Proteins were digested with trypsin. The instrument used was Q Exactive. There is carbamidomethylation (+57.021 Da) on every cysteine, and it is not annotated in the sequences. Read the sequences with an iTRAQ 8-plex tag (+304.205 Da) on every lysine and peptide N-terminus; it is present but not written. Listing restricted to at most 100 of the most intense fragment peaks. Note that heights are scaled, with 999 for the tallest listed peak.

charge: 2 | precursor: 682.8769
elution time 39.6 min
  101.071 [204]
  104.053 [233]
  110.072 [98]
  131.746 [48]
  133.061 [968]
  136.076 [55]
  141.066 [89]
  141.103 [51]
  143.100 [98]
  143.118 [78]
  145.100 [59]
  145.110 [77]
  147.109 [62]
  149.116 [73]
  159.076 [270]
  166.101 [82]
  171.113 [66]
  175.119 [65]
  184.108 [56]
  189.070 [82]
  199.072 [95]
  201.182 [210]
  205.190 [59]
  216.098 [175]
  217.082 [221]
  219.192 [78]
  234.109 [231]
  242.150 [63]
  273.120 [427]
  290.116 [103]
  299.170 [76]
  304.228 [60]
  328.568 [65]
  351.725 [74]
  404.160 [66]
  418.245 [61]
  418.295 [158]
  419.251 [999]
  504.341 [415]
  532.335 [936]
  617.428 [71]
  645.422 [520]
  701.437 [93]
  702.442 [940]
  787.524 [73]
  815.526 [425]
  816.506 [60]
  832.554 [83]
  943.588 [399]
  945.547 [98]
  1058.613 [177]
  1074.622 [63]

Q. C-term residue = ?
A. That is asparagine (N).

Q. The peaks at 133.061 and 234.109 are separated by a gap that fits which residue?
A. The match is threonine (T): gap 101.048, residue mass 101.048.

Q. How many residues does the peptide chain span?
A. Its length is 10 residues.

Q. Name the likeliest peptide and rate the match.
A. NIIGLQMGTN (0.99)

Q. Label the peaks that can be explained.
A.
101.071 imm. Q
104.053 imm. M
133.061 y1
141.066 internal GT-H2O
143.118 internal IG-CO
159.076 internal GT
171.113 internal IG
189.070 internal MG
216.098 y2-H2O
217.082 y2-NH3
234.109 y2
242.150 internal LQ
273.120 y3-H2O
290.116 internal MGT
299.170 internal GLQ
404.160 y4-H2O
419.251 b1
504.341 a2
532.335 b2
617.428 a3
645.422 b3
702.442 b4
815.526 b5
943.588 b6
1074.622 b7

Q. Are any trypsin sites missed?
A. No, none.

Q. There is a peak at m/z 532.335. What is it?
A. Ion b2 is the peak at m/z 532.335: the first 2 residues (NI), charge 1+.

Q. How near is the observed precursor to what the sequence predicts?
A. The deviation from the calculated m/z of 682.8791 is -3.2 ppm.